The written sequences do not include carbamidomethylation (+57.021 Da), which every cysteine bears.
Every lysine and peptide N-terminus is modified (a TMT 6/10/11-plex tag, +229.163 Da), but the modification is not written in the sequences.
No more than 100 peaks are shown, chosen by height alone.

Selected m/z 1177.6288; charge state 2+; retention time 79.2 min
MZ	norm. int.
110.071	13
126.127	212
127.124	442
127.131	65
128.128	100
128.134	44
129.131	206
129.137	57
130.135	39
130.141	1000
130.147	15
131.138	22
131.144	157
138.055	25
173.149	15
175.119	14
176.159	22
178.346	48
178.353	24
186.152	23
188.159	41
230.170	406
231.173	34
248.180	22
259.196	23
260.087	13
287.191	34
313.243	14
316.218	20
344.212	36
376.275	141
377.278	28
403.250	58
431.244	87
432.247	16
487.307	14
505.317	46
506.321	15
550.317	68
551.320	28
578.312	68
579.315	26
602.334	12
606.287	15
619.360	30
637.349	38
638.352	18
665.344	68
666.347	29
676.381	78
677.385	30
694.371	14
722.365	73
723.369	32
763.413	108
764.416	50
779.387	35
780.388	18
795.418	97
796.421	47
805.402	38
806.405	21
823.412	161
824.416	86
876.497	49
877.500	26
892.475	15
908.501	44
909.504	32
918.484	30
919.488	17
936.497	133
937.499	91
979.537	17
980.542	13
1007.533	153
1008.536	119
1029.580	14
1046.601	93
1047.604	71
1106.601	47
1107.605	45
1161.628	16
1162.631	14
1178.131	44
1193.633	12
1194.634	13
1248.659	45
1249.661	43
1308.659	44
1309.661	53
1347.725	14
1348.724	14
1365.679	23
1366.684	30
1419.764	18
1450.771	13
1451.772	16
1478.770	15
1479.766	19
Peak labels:
- y1 +K, 376.275
- y2 +E, 505.317
- y3 +N, 619.360
- y4 +G, 676.381
- y5 +S, 763.413
- y6 +L, 876.497
- y8 +GL, 1046.601
- y9 +D, 1161.628
- y10 +S, 1248.659
- y11 +V, 1347.725
- b1 +G, 287.191
- b2 +G, 344.212
- b3 +S, 431.244
- b4 +F, 578.312
- b5 +S, 665.344
- b6 +G, 722.365
- b7 +T, 823.412
- b8 +L, 936.497
- b9 +A, 1007.533
- b10 +V, 1106.601
- b11 +S, 1193.633
- b12 +D, 1308.659
- b13 +G, 1365.679
- b14 +L, 1478.770
- y2-H2O, 487.307
- y3-NH3, 602.334
- y8-NH3, 1029.580
- b7-H2O, 805.402
- b8-H2O, 918.484
- a1, 259.196
- a2, 316.218
- a3, 403.250
- a4, 550.317
- a5, 637.349
- a6, 694.371
- a7, 795.418
- a8, 908.501
- a9, 979.537
- a14, 1450.771
- int(SDG), 260.087
- intact tag, 230.170
- reporter, 126.127
- reporter, 127.124
- reporter, 127.131
- reporter, 128.128
- reporter, 128.134
- reporter, 129.131
- reporter, 129.137
- reporter, 130.135
- reporter, 130.141
- reporter, 130.147
- reporter, 131.138
- reporter, 131.144
- intact tag+i, 231.173
- y1+i, 377.278
- b3+i, 432.247
- y2+i, 506.321
- a4+i, 551.320
- b4+i, 579.315
- a5+i, 638.352
- b5+i, 666.347
- y4+i, 677.385
- b6+i, 723.369
- y5+i, 764.416
- a7+i, 796.421
- b7-H2O+i, 806.405
- b7+i, 824.416
- y6+i, 877.500
- a8+i, 909.504
- b8-H2O+i, 919.488
- b8+i, 937.499
- a9+i, 980.542
- b9+i, 1008.536
- y8+i, 1047.604
- b10+i, 1107.605
- y9+i, 1162.631
- b11+i, 1194.634
- y10+i, 1249.661
- b12+i, 1309.661
- y11+i, 1348.724
- b13+i, 1366.684
- a14+i, 1451.772
- b14+i, 1479.766
Match: GGSFSGTLAVSDGLLSGNEK
Estimated probability: 99%
Modifications: only the fixed ones
Molecular formula: C96[13C]8H170N24[15N]2O35
Matched intensity: 94%
Cleavages seen: 19 of 19
Organism: Mus musculus
Neutral mass: 2353.243 Da
Order not shown by the fragments: none

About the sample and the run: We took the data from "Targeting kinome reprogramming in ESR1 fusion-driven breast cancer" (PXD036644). Species listed for the study: Homo sapiens and Mus musculus. Recorded for this sample: material: patient-derived xenograft tumor; clinical group: ER-positive breast cancer; fraction: 05. Proteolysis was carried out with trypsin. Fragmentation by HCD; spectra measured on LTQ Orbitrap.